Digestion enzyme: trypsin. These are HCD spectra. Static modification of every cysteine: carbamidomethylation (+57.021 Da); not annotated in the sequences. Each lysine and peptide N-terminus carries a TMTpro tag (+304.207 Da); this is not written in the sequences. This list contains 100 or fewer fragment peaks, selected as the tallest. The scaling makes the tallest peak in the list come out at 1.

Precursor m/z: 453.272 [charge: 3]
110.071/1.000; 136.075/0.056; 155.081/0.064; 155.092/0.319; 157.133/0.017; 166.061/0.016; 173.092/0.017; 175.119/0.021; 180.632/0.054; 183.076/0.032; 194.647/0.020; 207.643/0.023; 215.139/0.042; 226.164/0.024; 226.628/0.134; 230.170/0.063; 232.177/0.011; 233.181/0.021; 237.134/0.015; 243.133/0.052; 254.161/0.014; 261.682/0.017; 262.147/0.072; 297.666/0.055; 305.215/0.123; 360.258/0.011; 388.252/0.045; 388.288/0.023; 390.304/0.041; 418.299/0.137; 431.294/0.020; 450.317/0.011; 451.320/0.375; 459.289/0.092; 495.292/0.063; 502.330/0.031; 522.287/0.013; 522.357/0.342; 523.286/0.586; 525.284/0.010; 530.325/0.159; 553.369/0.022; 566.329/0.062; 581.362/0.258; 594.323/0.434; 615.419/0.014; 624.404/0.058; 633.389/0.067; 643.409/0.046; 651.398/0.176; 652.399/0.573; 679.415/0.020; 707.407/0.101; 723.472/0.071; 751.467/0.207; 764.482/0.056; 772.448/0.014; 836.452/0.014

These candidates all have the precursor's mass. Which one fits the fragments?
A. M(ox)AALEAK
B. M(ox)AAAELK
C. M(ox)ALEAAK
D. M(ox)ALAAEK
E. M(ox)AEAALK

A
Matched fragment ions of the b and y series: 10 for A, 5 for B, 6 for C, 5 for D and 3 for E.

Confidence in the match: 0.99
Assigned peaks: y1 451.32 | y1^2 226.16 | y2 522.36 | y2^2 261.68 | y3 651.40 | y4 764.48 | b2 523.29 | b3 594.32 | b4 707.41 | b5 836.45 | y3-18 633.39 | b2-64 459.29 | b3-64 530.33 | b4-64 643.41 | b5-64 772.45 | a2 495.29 | a3 566.33 | a4 679.42 | whole tag 305.22